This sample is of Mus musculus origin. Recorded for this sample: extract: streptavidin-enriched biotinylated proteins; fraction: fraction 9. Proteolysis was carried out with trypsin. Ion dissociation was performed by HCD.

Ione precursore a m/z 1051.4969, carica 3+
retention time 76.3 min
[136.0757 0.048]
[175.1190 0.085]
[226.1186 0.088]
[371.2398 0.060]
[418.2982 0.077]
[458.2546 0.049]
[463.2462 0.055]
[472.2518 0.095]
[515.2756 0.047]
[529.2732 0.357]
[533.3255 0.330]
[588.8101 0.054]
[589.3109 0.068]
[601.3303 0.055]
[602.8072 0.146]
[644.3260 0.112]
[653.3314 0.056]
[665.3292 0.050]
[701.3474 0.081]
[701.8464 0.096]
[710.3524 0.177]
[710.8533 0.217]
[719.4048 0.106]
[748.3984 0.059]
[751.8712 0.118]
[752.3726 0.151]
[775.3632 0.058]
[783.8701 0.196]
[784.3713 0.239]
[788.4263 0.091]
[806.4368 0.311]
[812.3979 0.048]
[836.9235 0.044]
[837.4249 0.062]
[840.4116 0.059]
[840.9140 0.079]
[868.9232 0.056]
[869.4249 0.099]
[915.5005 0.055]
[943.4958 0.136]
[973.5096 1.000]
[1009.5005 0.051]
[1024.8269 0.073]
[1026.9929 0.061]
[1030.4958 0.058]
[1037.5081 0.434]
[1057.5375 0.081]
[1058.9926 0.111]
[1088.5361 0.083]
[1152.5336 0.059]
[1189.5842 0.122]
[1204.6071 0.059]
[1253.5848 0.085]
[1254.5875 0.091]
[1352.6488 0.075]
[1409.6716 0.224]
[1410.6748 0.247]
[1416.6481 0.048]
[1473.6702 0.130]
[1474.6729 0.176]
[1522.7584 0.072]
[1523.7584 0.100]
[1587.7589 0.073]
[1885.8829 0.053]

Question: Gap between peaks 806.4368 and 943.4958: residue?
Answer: Gap of 137.0590 observed, consistent with residue mass 137.0589 for histidine (H).

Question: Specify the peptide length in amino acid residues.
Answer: It has 23 residues.

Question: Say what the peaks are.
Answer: y1 +R (175.12) | y5 (665.33) | y6 +F (812.40) | y8 +PQ (1037.51) | y9 +D (1152.53) | y10 +T (1253.58) | y11 +Y (1416.65) | y12 +G (1473.67) | b1 +(tmtpro)-L (418.30) | b2 +D (533.33) | b3 +W (719.40) | b4 +S (806.44) | b5 +H (943.50) | b5++ (472.25) | b6 +N (1057.54) | b6++ (529.27) | b7 +F (1204.61) | b7++ (602.81) | b8++ +T (653.33) | b9++ +N (710.35) | b10++ +M(ox) (783.87) | b11++ +L (840.41) | b12++ +G (868.92) | y3-CH4SO (371.24) | y5-CH4SO (601.33) | y6-CH4SO (748.40) | y8-CH4SO (973.51) | y9-CH4SO (1088.54) | y10-CH4SO (1189.58) | y11-CH4SO (1352.65) | y12-CH4SO (1409.67) | y13-CH4SO (1522.76) | b4-H2O (788.43) | b5-H2O++ (463.25) | b8-H2O++ (644.33) | b9-H2O++ (701.35) | b10-NH3++ (775.36) | a5 (915.50) | int(PQ) (226.12) | Imm-Y (136.08) | b9-H2O++ iso1 (701.85) | b9++ iso1 (710.85) | b10++ iso1 (784.37) | b11++ iso1 (840.91) | b12++ iso1 (869.42) | y10 iso1 (1254.59) | y12-CH4SO iso1 (1410.67) | y12 iso1 (1474.67) | y13-CH4SO iso1 (1523.76)

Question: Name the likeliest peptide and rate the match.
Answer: (tmtpro)-LDWSHNFTNM(ox)LGYTDPQFTELM(ox)R, confident, 99%

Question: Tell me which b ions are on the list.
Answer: b1, b2, b3, b4, b5, b6, b7, b8, b9, b10, b11 and b12.

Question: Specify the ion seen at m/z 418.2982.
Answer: m/z 418.2982 is due to b1, that is, the first residue (L), charge 1+.